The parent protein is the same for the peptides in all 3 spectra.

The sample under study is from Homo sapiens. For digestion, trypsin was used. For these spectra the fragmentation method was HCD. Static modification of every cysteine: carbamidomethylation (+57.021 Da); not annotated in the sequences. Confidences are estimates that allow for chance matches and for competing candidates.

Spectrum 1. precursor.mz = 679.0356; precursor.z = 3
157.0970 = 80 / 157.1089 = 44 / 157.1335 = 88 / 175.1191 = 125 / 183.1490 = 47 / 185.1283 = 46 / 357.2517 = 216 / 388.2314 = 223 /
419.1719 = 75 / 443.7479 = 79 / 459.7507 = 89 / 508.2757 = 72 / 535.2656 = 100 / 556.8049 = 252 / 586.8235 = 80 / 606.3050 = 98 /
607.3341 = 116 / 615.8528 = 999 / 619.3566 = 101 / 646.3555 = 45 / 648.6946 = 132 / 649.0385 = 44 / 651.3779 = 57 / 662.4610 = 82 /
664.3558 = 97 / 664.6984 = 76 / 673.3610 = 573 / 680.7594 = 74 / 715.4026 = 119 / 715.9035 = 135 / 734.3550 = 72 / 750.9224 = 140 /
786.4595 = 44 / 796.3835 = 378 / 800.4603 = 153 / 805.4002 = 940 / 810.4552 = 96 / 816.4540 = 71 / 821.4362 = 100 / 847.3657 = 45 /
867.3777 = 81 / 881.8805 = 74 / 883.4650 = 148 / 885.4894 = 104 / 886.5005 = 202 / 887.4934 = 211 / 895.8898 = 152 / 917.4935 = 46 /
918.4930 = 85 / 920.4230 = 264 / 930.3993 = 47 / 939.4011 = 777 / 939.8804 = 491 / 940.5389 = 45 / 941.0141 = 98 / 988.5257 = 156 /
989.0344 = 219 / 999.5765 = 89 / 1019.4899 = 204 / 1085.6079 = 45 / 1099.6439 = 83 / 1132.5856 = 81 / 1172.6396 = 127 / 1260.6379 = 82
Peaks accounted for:
| m/z | ion |
|---|---|
| 157.11 | y1-H2O |
| 175.12 | y1 |
| 388.23 | b6++ |
| 419.17 | y3-NH3 |
| 443.75 | b7-NH3++ |
| 535.27 | y4 |
| 606.31 | y5 |
| 607.33 | b10-NH3++ |
| 615.85 | b10++ |
| 619.36 | b5 |
| 651.38 | b11++ |
| 673.36 | precursor-NH3+++ |
| 715.40 | b12++ |
| 715.90 | b12++ isotope |
| 734.36 | y6 |
| 750.92 | b13++ |
| 800.46 | b14++ |
| 805.40 | y7 |
| 883.47 | y15++ |
| 885.49 | b7-H2O |
| 886.50 | b7-NH3 |
| 920.42 | y8 |
| 999.58 | b8-NH3 |
| 1019.49 | y9 |
| 1132.59 | y10 |
| 1260.64 | y11 |
Call: RLSVYRQIVDAQAVCTR - near certain

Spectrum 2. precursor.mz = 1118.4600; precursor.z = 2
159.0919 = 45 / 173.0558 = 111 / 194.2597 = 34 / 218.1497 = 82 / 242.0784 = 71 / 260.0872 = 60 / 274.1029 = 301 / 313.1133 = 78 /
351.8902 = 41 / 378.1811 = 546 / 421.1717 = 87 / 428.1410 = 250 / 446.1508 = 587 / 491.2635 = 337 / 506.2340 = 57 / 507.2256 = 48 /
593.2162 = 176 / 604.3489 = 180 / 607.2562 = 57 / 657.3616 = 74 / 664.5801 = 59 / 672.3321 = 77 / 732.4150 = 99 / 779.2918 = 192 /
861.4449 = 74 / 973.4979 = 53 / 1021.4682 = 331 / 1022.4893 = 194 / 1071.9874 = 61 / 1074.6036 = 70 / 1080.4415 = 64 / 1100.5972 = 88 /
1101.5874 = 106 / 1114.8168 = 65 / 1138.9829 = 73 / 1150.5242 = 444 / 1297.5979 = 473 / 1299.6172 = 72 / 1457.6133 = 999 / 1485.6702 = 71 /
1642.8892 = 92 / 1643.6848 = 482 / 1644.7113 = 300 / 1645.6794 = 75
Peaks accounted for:
| m/z | ion |
|---|---|
| 159.09 | immonium W |
| 173.06 | b1 |
| 218.15 | y2 |
| 242.08 | b2-H2O |
| 260.09 | b2 |
| 274.10 | int(SAD) |
| 313.11 | b3-H2O |
| 378.18 | y3 |
| 421.17 | int(SADF) |
| 428.14 | b4-H2O |
| 446.15 | b4 |
| 491.26 | y4 |
| 593.22 | b5 |
| 604.35 | y5 |
| 732.42 | y6 |
| 779.29 | b6 |
| 861.44 | y7 |
| 1021.47 | y8 |
| 1150.52 | y9 |
| 1297.60 | y10 |
| 1457.61 | y11 |
| 1643.68 | y12 |
Call: (+43.01)-ESADFWCFECEQLLCAK - near certain

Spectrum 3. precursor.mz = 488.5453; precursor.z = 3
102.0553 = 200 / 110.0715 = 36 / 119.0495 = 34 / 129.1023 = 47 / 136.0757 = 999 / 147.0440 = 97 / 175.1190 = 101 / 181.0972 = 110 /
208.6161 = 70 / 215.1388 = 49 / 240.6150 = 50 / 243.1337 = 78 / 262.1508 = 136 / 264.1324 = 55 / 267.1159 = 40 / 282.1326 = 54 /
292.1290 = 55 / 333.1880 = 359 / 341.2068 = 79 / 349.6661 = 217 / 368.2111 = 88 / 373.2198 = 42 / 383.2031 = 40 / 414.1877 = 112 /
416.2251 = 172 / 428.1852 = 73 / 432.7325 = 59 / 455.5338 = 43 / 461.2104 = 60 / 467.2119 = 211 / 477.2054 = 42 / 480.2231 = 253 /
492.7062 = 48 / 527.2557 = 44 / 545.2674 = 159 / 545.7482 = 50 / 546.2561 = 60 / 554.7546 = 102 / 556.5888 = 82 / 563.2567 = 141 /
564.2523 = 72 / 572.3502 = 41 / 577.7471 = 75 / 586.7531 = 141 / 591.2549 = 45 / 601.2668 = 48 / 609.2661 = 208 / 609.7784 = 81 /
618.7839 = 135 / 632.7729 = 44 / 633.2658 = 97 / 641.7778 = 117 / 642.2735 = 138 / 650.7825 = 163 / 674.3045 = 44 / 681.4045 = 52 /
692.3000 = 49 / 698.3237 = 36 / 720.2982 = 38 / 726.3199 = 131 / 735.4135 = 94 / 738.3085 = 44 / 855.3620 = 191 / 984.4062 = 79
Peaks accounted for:
| m/z | ion |
|---|---|
| 102.06 | immonium E |
| 136.08 | immonium Y |
| 175.12 | y1 |
| 208.62 | y4-CH4SO++ |
| 240.62 | y4++ |
| 262.15 | y2 |
| 264.13 | a2 |
| 282.13 | b4++ |
| 292.13 | b2 |
| 333.19 | y3 |
| 416.23 | y4-CH4SO |
| 428.19 | b6++ |
| 467.21 | precursor-CH4SO+++ |
| 480.22 | y4 |
| 492.71 | b7++ |
| 545.27 | y5-CH4SO |
| 554.75 | y9-CH4SO++ |
| 563.26 | b4 |
| 577.75 | y9-H2O++ |
| 586.75 | y9++ |
| 591.25 | y5-H2O |
| 609.27 | y5 |
| 618.78 | y10-CH4SO++ |
| 641.78 | y10-H2O++ |
| 642.27 | y10-NH3++ |
| 650.78 | y10++ |
| 698.32 | a5 |
| 720.30 | y6-H2O |
| 726.32 | b5 |
| 738.31 | y6 |
| 855.36 | b6 |
| 984.41 | b7 |
Call: YQRDYEEM(+15.99)ASR - near certain

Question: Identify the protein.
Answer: Protein PML (PML, P29590).

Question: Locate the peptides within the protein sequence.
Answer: RLSVYRQIVDAQAVCTR (115-131), ESADFWCFECEQLLCAK (134-150), YQRDYEEMASR (305-315).

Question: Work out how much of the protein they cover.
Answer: A total of 45 of 882 residues (5%).